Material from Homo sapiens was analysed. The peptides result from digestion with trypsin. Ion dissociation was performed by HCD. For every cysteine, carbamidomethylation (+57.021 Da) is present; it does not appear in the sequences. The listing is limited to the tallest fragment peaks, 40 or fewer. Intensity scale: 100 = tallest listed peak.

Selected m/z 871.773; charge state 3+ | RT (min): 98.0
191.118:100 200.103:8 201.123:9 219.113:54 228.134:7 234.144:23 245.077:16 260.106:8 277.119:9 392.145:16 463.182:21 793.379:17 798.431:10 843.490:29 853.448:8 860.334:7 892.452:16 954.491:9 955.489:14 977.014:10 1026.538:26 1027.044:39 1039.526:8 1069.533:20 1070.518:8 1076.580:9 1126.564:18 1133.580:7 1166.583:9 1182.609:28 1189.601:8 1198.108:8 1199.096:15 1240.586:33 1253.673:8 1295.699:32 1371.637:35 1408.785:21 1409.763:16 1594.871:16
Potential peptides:
1. AFEN(deam)VTDLQWLILDHNLLENSK (confidence 90%)
2. AFENVTDLQ(deam)WLILDHNLLENSK (confidence 10%)
These differ only in where the modification sits.
PTMs: deamidation on N4
Chemical formula: C118H181N29O38
Monoisotopic mass: 2612.3122 Da
From protein: Lumican (LUM, P51884)
Protein's organism: Homo sapiens
Precursor neutral mass: 2612.297 Da
What each peak is, assuming the first:
  191.118 a2
  201.123 int VT
  219.113 b2
  228.134 int NL
  234.144 y2
  245.077 int EN(deam)
  277.119 int FE
  392.145 int FEN(deam)
  463.182 b4
  853.448 y14-NH3^2
  954.491 y8
  1026.538 y17^2
  1027.044 y17^2+i
  1069.533 y9
  1133.580 b19^2
  1182.609 y10
  1189.601 y20-NH3^2
  1198.108 y20^2
  1295.699 y11
  1408.785 y12
  1594.871 y13